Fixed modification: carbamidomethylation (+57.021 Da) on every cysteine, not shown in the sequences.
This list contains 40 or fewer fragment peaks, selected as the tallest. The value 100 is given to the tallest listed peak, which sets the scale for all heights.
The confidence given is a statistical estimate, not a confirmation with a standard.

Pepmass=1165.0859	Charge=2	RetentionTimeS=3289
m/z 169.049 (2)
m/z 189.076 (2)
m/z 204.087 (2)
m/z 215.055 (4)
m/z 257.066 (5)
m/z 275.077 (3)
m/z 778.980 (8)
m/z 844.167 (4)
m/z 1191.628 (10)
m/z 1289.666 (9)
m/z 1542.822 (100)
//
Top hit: QAVEAQCPGVVSCADILAIATR
Est. probability: 60%
Measured neutral mass: 2328.157 Da
Labelled peaks:
- 1289.666: y12
- 1542.822: y15

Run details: The proteins were cleaved with trypsin. The data come from Q Exactive.